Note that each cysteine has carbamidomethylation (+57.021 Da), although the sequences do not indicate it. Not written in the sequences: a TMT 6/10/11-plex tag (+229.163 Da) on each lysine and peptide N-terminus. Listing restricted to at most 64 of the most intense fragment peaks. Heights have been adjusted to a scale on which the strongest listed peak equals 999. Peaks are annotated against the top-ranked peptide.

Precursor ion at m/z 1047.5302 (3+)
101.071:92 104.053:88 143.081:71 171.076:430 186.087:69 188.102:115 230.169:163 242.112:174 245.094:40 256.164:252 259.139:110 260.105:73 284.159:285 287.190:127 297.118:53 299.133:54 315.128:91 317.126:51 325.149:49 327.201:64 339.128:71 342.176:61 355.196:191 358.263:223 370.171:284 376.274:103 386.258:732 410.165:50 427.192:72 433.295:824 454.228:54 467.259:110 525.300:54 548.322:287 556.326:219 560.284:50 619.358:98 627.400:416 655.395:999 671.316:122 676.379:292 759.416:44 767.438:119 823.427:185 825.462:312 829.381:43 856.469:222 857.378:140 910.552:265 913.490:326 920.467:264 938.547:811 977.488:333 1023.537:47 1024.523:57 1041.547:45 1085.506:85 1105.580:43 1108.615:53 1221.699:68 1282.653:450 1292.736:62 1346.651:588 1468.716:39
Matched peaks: 376.274 y1, 433.295 y2, 548.322 y3, 619.358 y4, 676.379 y5, 920.467 y7, 977.488 y8, 1346.651 y12, 287.190 b1, 386.258 b2, 556.326 b4, 655.395 b5, 825.462 b7, 938.547 b8, 1108.615 b10, 1221.699 b11, 1292.736 b12, 759.416 y6-CH4SO, 856.469 y7-CH4SO, 913.490 y8-CH4SO, 1041.547 y9-CH4SO, 1282.653 y12-CH4SO, 1468.716 y14-CH4SO, 358.263 a2, 627.400 a5, 910.552 a8, 143.081 int(P[Oxidation]G-CO), 171.076 int(P[Oxidation]G), 186.087 int(QG), 242.112 int(P[Oxidation]GA), 245.094 int(PM[Oxidation]), 260.105 int(MQ), 284.159 int(P[Oxidation]GI), 297.118 int(QGE-H2O), 315.128 int(QGE), 317.126 int(GMQ), 355.196 int(P[Oxidation]GLA), 370.171 int(P[Oxidation]GAQ), 427.192 int(P[Oxidation]GAQG), 454.228 int(P[Oxidation]GIP[Oxidation]G), 101.071 imm(Q), 104.053 imm(M), 230.169 intact tag
Shortlist:
1) GVP[Oxidation]GVP[Oxidation]GIP[Oxidation]GLAGMQGEP[Oxidation]GAQGPM[Oxidation]GADGK: 0.65
2) GVP[Oxidation]GVP[Oxidation]GIP[Oxidation]GLAGMQGEP[Oxidation]GAQGP[Oxidation]MGADGK: 0.10
3) something else: 0.25
Measured neutral mass: 3139.569 Da

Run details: The sample analysed here came from Nematostella vectensis. The sample was digested using trypsin. Mass spectrometer: Q Exactive.